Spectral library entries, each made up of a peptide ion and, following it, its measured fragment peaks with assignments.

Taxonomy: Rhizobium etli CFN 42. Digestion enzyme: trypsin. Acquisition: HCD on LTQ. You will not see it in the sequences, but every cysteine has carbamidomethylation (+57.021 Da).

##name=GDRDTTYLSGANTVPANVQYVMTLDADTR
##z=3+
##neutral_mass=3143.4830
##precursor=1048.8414
  peak_mz  Relative assignment
=============================
  178.265      1000
 1693.828       873       y15
  922.433       645        b8
 1451.683       573       b14
  129.111       536
  430.243       519
 1184.568       420       y10
 1021.503       392        y9
 1312.625       355       y11
  667.806       337 b13-H2O^2
  276.168       325        y2
 1423.688       297       a14
  497.286       269
 1137.525       235       b11
  283.141       202  int(PAN)
  136.077       192 immonium Y
  676.812       181     b13^2
 1009.459       180        b9
  791.393       167        y7
  382.211       163 int(VPAN)
  175.120       158        y1
  847.416       155     y15^2
 1219.556       154
  462.233       151        y4
 1401.717       148
 1040.509       146
  809.344       143        b7
 1502.771       138
 1411.702       131       y12
 1352.605       130       b13
 1056.493       129
 1335.600       123 b13-H2O isotope
  510.270       120 int(PANVQ)
 1300.687       115
  586.334       113
  337.196       113
 1066.484       110       b10
 1334.606       109   b13-H2O
  577.258       101        y5
 1231.057       100
  943.490        97
  555.756        97
  867.387        95
  408.233        93
 1270.651        91
  216.099        91   int(NT)
 1295.609        90   y11-NH3
 1251.571        90       b12
  690.345        89        y6
 1301.666        84
 1665.837        82
  413.180        82
 1759.923        81
  354.216        80
 1170.612        80
 1418.696        79
 1243.643        78
  872.402        78
 1309.746        77
 1380.145        74
 1575.810        74
  738.336        73
 1073.548        72
 1214.034        71
$$$$
Estimated probability: 99%

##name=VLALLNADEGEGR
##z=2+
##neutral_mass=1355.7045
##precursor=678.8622
  peak_mz  Relative assignment
=============================
  847.357      1000        y8
  960.441       925        y9
  284.198       695        b3
 1144.564       656       y11
  802.500       647
  213.161       488        b2
  185.166       442        a2
 1073.526       388       y10
  703.431       358
  986.622       329
  915.585       319
  733.313       294        y7
 1172.686       267
  185.129       265   int(LA)
  547.250       241        y5
  662.276       226        y6
  157.134       217 int(LA-CO)
  397.283       196        b4
  329.147       181
  442.232       174
  258.110       172
  298.214       168  int(LAL)
  575.373       156
  178.260       155
  129.111       150
  418.206       149        y4
  462.288       125
  464.288       122
  175.120       117        y1
  369.288       116        a4
  365.220       115
  232.141       108        y2
  414.236       101
  294.182        97
  371.194        95
 1243.721        92
  242.151        86
  830.327        84    y8-NH3
  289.163        61
  343.198        58
  563.358        58
  411.298        57 int(LALL)
  436.293        56
  943.416        56    y9-NH3
  187.072        48   int(AD)
  228.135        46   int(LN)
  367.235        46
  199.181        45 int(LL-CO)
  136.076        44
  352.260        43
  971.416        42
  397.210        41
 1115.663        40
  178.270        39
  581.333        39
  341.220        38  int(LLN)
  579.316        38
  326.244        38
  268.167        37
 1257.653        36       y12
  227.177        36   int(LL)
 1127.541        36   y11-NH3
  480.727        35      y9^2
  555.317        35
$$$$
Estimated probability: 99%

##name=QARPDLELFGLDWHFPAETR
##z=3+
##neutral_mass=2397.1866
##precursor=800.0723
  peak_mz  Relative assignment
=============================
  573.302      1000        y5
  720.371       971        y6
 1355.703       752       b12
  857.431       494        y7
  276.168       416        y2
  818.442       402
  129.111       385
  120.082       359 immonium F
  178.262       342
  110.072       312 immonium H
  159.093       298 immonium W
  923.499       282        b8
  175.120       279        y1
  810.414       275        b7
 1541.780       259       b13
  794.403       243 prec-NH3^3
  839.924       238     b14^2
 1127.591       230       b10
  429.219       213      y7^2
  522.257       200      y8^2
 1058.644       191
  719.373       179
 1158.534       178        y9
 1043.504       165        y8
  913.461       164     b15^2
  997.048       163
  961.531       161
  812.425       160
 1187.650       160
  503.298       158
  868.969       151
  794.069       149 prec-H2O^3
  246.157       149
  484.327       139
 1328.645       136       y11
 1338.682       126   b12-NH3
  901.447       124
  568.286       124        b5
  961.025       121
  341.127       118
 1070.568       117        b9
 1042.582       113
  324.147       113   int(WH)
 1240.676       112       b11
 1061.571       105
  665.422       101
  285.136       101   int(HF)
 1059.621       100
  931.526        99
  825.927        97
  900.451        94
 1111.645        90
  289.163        85
  590.330        84
 1005.587        83
 1062.029        80     b18^2
 1337.701        79   b12-H2O
  594.831        78
  462.254        77      b8^2
  579.773        77      y9^2
  899.963        77
  284.198        76
  564.298        75     b10^2
  471.217        74  int(WHF)
$$$$
Estimated probability: 99%